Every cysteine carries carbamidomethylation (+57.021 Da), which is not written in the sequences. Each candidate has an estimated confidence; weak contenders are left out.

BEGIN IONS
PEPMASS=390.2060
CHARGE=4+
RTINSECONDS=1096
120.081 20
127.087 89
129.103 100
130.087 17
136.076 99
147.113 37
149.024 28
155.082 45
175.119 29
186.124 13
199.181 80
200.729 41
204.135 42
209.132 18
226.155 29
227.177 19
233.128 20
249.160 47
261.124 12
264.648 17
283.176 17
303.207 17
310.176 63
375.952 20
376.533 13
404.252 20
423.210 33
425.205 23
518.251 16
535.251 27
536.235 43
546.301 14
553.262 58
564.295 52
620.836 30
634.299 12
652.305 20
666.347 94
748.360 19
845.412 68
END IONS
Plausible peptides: {"GPYLGPKPSDENKR": "99%"}
Calculated monoisotopic mass: 1556.7947 Da; Error: +0.1 ppm; Explained intensity: 39%; From protein: Calponin-homology (CH) domain-containing protein (GEV33_013772, A0A8J6L2B6); Protein's organism: Tenebrio molitor; Precursor neutral mass: 1556.795 Da; Order not shown by the fragments: G5-K7, S9-D10, N12-K13
Matched peaks: 136.076 (immonium Y), 127.087 (a2), 845.412 (y7), 564.295 (y10^2), 155.082 (b2), 423.210 (y7^2), 620.836 (y11^2), 175.119 (y1), 375.952 (y13^4), 748.360 (y6), 209.132 (y3^2), 264.648 (y4-18^2), 283.176 (int(GPK)), 546.301 (y4), 376.533 (y10^3)

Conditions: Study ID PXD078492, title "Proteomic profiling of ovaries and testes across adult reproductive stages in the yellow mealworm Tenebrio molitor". Sample origin: Tenebrio molitor. The sample: material: ovary; time: 1 days post-eclosion. Digested with trypsin. Note that the data were acquired on Q Exactive HF with HCD fragmentation.